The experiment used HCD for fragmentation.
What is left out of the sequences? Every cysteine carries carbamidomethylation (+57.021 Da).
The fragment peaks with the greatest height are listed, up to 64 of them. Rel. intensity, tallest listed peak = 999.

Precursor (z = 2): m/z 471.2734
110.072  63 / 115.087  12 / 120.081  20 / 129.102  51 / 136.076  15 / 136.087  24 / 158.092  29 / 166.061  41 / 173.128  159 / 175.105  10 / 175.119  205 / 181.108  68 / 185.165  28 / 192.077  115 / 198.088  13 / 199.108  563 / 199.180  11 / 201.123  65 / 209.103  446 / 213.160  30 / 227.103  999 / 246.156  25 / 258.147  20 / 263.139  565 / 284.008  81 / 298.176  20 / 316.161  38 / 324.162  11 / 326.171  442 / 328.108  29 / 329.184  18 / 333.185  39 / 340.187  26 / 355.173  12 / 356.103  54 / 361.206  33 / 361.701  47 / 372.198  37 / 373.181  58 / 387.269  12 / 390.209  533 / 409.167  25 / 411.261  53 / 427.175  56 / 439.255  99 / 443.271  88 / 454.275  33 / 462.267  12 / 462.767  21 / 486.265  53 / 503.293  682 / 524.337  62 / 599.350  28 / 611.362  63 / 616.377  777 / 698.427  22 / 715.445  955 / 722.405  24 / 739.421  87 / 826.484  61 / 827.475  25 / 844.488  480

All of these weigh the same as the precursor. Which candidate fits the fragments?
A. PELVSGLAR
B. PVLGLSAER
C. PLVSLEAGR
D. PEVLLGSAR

The peptide is PEVLLGSAR (D).

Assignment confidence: almost certain
Explained peaks: 158.092 y1-NH3+, 175.119 y1+, 185.165 int. VL-CO, 199.108 a2+, 213.160 int. VL, 227.103 b2+, 246.156 y2+, 258.147 int. LGS, 298.176 a3+, 316.161 y3-NH3+, 326.171 b3+, 329.184 int. LGSA, 333.185 y3+, 372.198 y4-H2O+, 373.181 y4-NH3+, 390.209 y4+, 411.261 a4+, 439.255 b4+, 462.267 precursor-H2O++, 486.265 y5-NH3+, 503.293 y5+, 599.350 y6-NH3+, 616.377 y6+, 715.445 y7+, 826.484 y8-H2O+, 844.488 y8+